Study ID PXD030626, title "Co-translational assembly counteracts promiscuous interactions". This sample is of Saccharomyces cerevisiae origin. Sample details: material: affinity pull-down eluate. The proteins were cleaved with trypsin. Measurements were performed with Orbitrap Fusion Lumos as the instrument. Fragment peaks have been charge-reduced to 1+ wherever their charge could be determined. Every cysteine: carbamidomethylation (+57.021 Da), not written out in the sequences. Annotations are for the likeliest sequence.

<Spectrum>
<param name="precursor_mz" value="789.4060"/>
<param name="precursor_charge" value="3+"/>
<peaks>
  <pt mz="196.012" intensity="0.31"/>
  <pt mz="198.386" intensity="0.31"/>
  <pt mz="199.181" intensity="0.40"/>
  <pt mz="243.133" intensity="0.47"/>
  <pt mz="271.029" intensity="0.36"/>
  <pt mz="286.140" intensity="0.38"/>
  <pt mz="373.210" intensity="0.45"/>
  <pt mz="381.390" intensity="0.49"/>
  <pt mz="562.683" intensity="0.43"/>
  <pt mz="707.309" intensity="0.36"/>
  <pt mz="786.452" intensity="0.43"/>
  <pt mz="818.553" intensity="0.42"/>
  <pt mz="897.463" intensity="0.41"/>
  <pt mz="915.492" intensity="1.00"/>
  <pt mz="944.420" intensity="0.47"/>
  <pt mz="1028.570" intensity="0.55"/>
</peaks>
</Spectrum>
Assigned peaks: 786.452 y7, 915.492 y8, 1028.570 y9, 897.463 y8-H2O, 707.309 b6-NH3
Candidate: LNDSFFSWVELIEQNGNLIK
Reliability: weak, 60%
Measured neutral mass: 2365.196 Da